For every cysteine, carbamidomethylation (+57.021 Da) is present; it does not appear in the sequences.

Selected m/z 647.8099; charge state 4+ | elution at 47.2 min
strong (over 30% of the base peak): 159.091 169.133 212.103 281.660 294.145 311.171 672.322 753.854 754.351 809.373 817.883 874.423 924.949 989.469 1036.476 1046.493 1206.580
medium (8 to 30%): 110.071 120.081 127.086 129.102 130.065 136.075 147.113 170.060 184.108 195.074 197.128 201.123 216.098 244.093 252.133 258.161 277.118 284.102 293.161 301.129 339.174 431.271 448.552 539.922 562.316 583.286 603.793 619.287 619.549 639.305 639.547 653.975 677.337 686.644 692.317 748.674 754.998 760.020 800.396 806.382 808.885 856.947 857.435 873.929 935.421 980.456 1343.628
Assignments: y1+ +K 147.11, y3+ +QR 431.27, y4+ +M 562.32, y4++ 281.66, y5+ +D 677.34, y5++ 339.17, y6+ +E 806.38, y7+ +E 935.42, y8+ +T 1036.48, y10+ +GI 1206.58, y10++ 603.79, y11+ +H 1343.63, y11++ 672.32, y11+++ 448.55, y12++ +Y 753.85, y13++ +Q 817.88, y14++ +L 874.42, y14+++ 583.29, y15++ +T 924.95, y16++ +E 989.47, y17++ +N 1046.49, y18+++ +W 760.02, b2+ +NP 212.10, b3+ +V 311.17, y1-H2O+ 129.10, y13-H2O++ 808.89, y13-NH3++ 809.37, y16-H2O++ 980.46, b2-NH3+ 195.07, b3-H2O+ 293.16, b3-NH3+ 294.15, a2+ 184.11, internal PV-CO 169.13, internal PV 197.13, internal NE-CO 216.10, internal NE 244.09, internal WN 301.13, imm(H) 110.07, imm(Y) 136.08, imm(W) 159.09, y12++ iso1 754.35
Possible identities:
1. NPVWNETLQYHGITEEDMQRK - high, 99%
Mods: none
Elemental formula: C112H170N32O37S
Precursor error: -0.8 ppm
Bond coverage: 17 of 20
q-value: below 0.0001
Organism: Mus musculus

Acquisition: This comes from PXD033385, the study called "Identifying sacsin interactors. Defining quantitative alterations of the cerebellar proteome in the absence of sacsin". Organisms in this study: Homo sapiens and Mus musculus. Sample conditions: strain: C57BL/6; material: cerebellum; genotype: Sacs knockout; extract: whole tissue lysate (8 M urea); method: Orbitrap Exploris 480. The protease used was trypsin. Precursors were fragmented using HCD.